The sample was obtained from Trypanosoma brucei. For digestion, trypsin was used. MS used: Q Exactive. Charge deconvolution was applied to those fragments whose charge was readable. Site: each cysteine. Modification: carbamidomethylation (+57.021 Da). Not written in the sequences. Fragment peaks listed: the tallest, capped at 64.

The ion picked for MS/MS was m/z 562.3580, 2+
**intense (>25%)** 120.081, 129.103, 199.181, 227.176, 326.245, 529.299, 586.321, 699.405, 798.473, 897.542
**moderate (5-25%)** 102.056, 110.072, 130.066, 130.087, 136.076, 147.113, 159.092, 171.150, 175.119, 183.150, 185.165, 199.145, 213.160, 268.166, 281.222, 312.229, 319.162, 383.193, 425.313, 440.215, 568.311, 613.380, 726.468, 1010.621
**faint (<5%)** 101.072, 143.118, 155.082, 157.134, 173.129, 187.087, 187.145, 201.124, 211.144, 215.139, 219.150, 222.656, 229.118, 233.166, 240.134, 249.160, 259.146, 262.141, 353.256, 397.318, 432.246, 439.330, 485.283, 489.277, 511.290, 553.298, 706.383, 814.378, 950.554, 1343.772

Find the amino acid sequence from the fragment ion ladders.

Charge 2+ and m/z 562.3580 put the neutral mass of the precursor at 1122.701 Da.

Take water plus a proton (19.018) as the start and read the y series from the C-terminus:
y1 147.113: +128.095 = K
y2 262.141: +115.028 = D
y3 319.162: +57.021 = G
y4 432.246: +113.084 = L/I
y5 529.299: +97.053 = P
y6 586.321: +57.022 = G
y7 699.405: +113.084 = L/I
y8 798.473: +99.068 = V
y9 897.542: +99.069 = V
y10 1010.621: +113.079 = L/I
Difference between MH+ and the last y ion: 113.09 = L/I

b series (read from the N-terminus; start 1.007, a proton):
b2 227.176: +226.169 = tentatively L/I + L/I
b3 326.245: +99.069 = V
b4 425.313: +99.068 = V

The peptide ILVVLGPLGDK is the match, with a theoretical mass of 1122.701 Da. Caveat: nothing in these steps tells L from I.

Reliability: 99%
Peaks accounted for:
y1-H2O 129.103
y1-NH3 130.087
y1 147.113
GP internal 155.082
VV-CO internal 171.150
PL-CO internal 183.150
LV-CO internal 185.165
VV internal 199.145
a2 199.181
PL internal 211.144
LV internal 213.160
b2 227.176
y2 262.141
LGP internal 268.166
LVV internal 312.229
y3 319.162
b3 326.245
PLGD internal 383.193
a4 397.318
b4 425.313
y4 432.246
y5-H2O 511.290
y5 529.299
y6-H2O 568.311
y6 586.321
y7 699.405
y8 798.473
y9 897.542
y10 1010.621